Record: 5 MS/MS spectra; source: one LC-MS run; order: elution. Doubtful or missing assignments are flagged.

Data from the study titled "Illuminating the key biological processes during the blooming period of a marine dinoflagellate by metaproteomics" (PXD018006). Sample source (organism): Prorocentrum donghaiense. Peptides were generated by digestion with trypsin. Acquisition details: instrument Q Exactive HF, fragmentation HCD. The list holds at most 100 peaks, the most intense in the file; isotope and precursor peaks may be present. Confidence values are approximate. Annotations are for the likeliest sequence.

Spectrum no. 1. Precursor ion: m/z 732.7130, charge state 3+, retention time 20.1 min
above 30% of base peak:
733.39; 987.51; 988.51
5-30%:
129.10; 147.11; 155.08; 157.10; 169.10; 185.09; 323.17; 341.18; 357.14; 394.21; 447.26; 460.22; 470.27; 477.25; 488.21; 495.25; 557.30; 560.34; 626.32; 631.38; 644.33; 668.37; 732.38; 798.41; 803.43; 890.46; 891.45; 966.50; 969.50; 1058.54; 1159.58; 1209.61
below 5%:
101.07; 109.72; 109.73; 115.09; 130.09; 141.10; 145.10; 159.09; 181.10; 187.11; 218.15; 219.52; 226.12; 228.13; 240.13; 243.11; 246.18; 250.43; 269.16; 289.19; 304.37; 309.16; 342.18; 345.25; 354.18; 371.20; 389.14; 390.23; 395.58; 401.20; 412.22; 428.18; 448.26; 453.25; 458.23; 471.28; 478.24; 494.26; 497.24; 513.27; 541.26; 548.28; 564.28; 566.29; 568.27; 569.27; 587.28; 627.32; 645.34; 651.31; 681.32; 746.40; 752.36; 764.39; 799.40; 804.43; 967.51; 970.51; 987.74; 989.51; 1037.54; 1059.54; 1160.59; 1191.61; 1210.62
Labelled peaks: no assignments
Candidates, best first: unidentified
Neutral mass: 2195.117 Da

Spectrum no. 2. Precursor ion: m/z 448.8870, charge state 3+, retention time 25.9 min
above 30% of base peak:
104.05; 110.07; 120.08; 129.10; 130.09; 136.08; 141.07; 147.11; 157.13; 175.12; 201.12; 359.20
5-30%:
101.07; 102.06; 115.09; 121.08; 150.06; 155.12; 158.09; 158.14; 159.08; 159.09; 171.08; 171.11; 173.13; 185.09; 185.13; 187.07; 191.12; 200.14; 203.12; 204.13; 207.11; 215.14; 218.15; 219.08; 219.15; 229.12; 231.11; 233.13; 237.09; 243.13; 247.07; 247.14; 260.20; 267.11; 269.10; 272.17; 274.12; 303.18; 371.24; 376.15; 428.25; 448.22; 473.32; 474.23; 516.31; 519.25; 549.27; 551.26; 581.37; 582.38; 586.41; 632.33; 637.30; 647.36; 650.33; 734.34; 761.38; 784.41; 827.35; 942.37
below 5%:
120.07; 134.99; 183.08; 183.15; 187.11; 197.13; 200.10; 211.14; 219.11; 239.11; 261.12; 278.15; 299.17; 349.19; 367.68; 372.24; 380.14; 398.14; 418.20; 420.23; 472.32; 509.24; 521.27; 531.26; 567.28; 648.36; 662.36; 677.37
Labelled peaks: 102.06 -> Imm-E, 104.05 -> Imm-M, 110.07 -> Imm-H, 129.10 -> y1-H2O, 130.09 -> y1-NH3, 147.11 -> y1, 159.08 -> a2, 187.07 -> b2, 200.14 -> y2-H2O, 201.12 -> y2-NH3, 218.15 -> y2, 299.17 -> internal-ANI, 428.25 -> y4-NH3, 516.31 -> y5, 647.36 -> y6, 648.36 -> y6 M+1, 784.41 -> y7
Candidates, best first:
1. ADIEMHMANIAK picked at isotope +1 [high, 99%]
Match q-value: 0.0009
Neutral mass: 1343.639 Da (M+1 peak)

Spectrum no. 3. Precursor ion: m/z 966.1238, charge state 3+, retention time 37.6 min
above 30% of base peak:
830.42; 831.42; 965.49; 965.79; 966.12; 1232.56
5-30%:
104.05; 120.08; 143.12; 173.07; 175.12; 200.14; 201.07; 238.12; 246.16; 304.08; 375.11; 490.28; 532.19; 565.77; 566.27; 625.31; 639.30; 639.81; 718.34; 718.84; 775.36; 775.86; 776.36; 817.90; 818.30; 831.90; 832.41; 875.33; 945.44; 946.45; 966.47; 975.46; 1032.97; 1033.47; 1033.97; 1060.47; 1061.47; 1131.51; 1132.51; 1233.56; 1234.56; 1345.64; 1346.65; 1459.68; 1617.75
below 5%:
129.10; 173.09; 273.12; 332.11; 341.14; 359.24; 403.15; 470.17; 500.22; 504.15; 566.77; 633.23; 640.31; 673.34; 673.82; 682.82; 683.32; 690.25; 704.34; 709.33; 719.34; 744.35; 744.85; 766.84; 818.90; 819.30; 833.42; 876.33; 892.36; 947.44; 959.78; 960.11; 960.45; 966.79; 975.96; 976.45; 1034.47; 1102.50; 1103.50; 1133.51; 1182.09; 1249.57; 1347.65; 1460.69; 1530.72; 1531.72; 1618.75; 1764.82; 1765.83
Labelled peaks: no assignments
Candidates, best first: no reliable match
Neutral mass: 2895.350 Da

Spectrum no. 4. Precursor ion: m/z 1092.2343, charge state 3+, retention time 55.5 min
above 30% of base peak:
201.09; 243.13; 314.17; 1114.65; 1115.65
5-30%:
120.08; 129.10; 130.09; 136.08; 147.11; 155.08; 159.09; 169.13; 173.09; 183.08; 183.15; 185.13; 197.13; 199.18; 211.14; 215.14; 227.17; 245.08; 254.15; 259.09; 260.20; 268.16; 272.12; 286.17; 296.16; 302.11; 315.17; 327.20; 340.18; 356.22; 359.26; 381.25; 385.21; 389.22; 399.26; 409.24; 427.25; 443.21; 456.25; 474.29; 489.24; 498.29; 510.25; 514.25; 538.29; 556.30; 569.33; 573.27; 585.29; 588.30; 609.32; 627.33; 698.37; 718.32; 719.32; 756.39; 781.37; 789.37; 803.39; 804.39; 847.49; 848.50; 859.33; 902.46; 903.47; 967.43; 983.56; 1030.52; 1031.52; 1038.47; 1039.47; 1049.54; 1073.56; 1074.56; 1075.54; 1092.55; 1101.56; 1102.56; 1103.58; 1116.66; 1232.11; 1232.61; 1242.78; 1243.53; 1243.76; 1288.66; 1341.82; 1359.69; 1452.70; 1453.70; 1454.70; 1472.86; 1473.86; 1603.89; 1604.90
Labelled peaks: 129.10 -> y1-H2O, 130.09 -> y1-NH3, 136.08 -> Imm-Y, 147.11 -> y1, 155.08 -> internal-PG, 173.09 -> a2, 183.08 -> b2-H2O, 183.15 -> internal-LP-CO, 185.13 -> internal-AL, 199.18 -> internal-LL-CO, 201.09 -> b2, 211.14 -> internal-LP, 215.14 -> internal-LE-CO, 227.17 -> internal-LL, 243.13 -> internal-LE, 245.08 -> internal-DE, 259.09 -> internal-EE, 260.20 -> y2, 268.16 -> internal-PGL, 272.12 -> internal-EAA, 286.17 -> a3, 296.16 -> b3-H2O, 314.17 -> b3, 315.17 -> b3 M+1, 356.22 -> internal-LLE, 359.26 -> y3, 385.21 -> internal-LEAA, 399.26 -> a4, 409.24 -> b4-H2O, 427.25 -> b4, 474.29 -> y4, 489.24 -> internal-PYLD, 538.29 -> b5-H2O, 556.30 -> b5, 588.30 -> internal-PYLDV, 609.32 -> b6-H2O, 627.33 -> b6, 698.37 -> b7, 847.49 -> y7, 848.50 -> y7 M+1, 1114.65 -> y10, 1115.65 -> y10 M+1, 1116.66 -> y10 M+2, 1341.82 -> y12, 1472.86 -> y13, 1473.86 -> y13 M+1, 1603.89 -> y14, 1604.90 -> y14 M+1
Candidates, best first:
1. EALLEAALDEEEGADIMMVKPGLPYLDVIK picked at isotope +2 [high, 99%]
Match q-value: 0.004
Neutral mass: 3273.681 Da (M+2 peak)

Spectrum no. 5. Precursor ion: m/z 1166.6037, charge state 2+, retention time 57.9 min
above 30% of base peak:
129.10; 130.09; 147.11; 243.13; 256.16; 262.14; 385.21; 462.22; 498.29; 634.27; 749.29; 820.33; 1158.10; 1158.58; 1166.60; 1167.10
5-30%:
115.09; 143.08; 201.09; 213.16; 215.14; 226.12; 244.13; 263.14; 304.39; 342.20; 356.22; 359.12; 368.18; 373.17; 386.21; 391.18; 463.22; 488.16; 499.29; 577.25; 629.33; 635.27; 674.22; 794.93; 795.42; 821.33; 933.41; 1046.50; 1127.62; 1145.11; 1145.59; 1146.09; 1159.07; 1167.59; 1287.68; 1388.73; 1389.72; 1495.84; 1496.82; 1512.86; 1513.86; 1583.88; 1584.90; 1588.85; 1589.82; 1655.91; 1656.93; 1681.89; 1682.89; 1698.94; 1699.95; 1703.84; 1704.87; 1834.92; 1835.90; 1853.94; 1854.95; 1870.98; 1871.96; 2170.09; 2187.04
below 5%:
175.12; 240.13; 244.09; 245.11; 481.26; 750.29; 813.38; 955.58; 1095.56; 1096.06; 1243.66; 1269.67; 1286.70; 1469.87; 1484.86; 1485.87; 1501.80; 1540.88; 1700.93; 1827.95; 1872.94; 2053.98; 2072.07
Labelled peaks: 115.09 -> internal-AA-CO, 129.10 -> y1-H2O, 130.09 -> y1-NH3, 143.08 -> internal-AA, 147.11 -> y1, 201.09 -> internal-AE, 213.16 -> b2, 215.14 -> internal-IE-CO, 243.13 -> internal-IE, 244.09 -> internal-ADG, 244.13 -> y2-H2O, 245.11 -> y2-NH3, 256.16 -> internal-LAA, 262.14 -> y2, 263.14 -> y2 M+1, 342.20 -> internal-VIE, 356.22 -> internal-IEL, 359.12 -> internal-ADGD, 373.17 -> y3-H2O, 391.18 -> y3, 462.22 -> y4, 463.22 -> y4 M+1, 577.25 -> y5, 634.27 -> y6, 635.27 -> y6 M+1, 749.29 -> y7, 750.29 -> y7 M+1, 820.33 -> y8, 821.33 -> y8 M+1, 1166.60 -> precursor++, 1167.10 -> precursor++ M+1, 1495.84 -> b14-NH3, 1512.86 -> b14, 1513.86 -> b14 M+1, 1698.94 -> b16, 1699.95 -> b16 M+1, 1853.94 -> b18-NH3, 1854.95 -> b18-NH3 M+1, 1870.98 -> b18
Candidates, best first:
1. LVIELM[Oxidation]DSLAAKLVADGDAEDK [fairly high, 85%]
2. something else [very low, 15%]
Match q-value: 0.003
Neutral mass: 2331.193 Da
Cleavage: one end was not made by the enzyme